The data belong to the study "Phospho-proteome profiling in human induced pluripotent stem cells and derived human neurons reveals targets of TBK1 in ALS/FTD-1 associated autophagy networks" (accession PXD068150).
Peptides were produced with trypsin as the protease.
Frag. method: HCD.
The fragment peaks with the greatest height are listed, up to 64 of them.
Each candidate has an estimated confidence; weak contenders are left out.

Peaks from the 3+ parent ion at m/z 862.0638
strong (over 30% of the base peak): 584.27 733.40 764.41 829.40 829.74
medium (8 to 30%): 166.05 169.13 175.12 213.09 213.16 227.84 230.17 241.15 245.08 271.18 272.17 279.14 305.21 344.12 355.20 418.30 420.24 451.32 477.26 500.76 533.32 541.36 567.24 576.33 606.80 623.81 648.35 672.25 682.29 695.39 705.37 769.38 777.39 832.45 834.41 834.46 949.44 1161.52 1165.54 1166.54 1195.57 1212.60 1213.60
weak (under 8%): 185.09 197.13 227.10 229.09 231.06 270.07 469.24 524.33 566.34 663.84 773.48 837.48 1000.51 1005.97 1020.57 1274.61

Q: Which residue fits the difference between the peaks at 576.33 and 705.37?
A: The two peaks differ by 129.04; this matches glutamate (E), residue mass 129.04.

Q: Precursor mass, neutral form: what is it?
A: The expression (m/z − 1.00728) × 3 evaluates to 2583.170 Da.

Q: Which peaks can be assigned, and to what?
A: {"175.12": "y1 +R", "272.17": "y2 +P", "541.36": "y4 +IR", "271.18": "y4 2+", "1000.51": "y8", "500.76": "y8 2+", "1212.60": "y10 +PD", "606.80": "y10 2+", "477.26": "b2 +(tmtpro)-GD", "576.33": "b3 +V", "705.37": "b4 +E", "949.44": "b6 +ED", "524.33": "y4-NH3", "1195.57": "y10-NH3", "769.38": "y13-H3PO4 2+", "1161.52": "b8-H3PO4", "1274.61": "b9-H3PO4", "829.40": "parent-H3PO4 3+", "672.25": "int PDSEQD", "305.21": "cleaved tag", "1213.60": "y10 M+1"}

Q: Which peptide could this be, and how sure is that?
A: (tmtpro)-GDVEEDET(ph)IPDSEQDIRPR [99%]